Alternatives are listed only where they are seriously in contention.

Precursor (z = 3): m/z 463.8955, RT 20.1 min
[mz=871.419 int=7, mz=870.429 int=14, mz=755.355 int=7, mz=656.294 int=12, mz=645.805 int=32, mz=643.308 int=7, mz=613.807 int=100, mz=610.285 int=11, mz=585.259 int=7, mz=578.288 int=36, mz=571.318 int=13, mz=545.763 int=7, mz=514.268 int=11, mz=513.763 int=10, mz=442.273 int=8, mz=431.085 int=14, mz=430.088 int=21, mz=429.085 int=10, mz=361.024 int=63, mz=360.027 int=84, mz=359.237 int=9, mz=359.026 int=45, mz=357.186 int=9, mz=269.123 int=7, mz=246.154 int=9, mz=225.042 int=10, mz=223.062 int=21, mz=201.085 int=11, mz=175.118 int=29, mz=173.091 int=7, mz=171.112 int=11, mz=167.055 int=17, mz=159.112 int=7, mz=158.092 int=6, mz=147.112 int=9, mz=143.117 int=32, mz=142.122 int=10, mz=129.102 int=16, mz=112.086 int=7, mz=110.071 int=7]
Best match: VAERPSDEM(ox)LAR
ID confidence: 99%
Modifications: oxidation on M9; Formula: C56H96N18O21S; Explained intensity: 48%; Organism: Nitrospira moscoviensis; Stretches of unproven order: R4-D7, E8-M9
Marked peaks: 112.086 -> immonium R-NH3; 143.117 -> a2; 158.092 -> y1-NH3; 171.112 -> b2; 175.118 -> y1; 246.154 -> y2; 357.186 -> internal AER; 359.237 -> y3; 442.273 -> y4-CH4SO; 513.763 -> y9-CH4SO(2+); 514.268 -> y9-CH4SO(2+)+i; 545.763 -> y9(2+); 571.318 -> y5-CH4SO; 578.288 -> y10-CH4SO(2+); 610.285 -> y10(2+); 613.807 -> y11-CH4SO(2+); 645.805 -> y11(2+); 755.355 -> b7; 870.429 -> y8-CH4SO

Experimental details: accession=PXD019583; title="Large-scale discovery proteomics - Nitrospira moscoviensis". The sample is from Nitrospira moscoviensis. Recorded for this sample: run type: fraction series; strain: M-1; genome: NZ_CP011801.1; material: cells; medium: NOB mineral salts medium with nitrite; setting: membrane bioreactor, steady state; extract: soluble protein fraction, high pH reversed-phase fractionated; fraction: high pH fraction 2. Protease used: trypsin. Acquired on Q Exactive.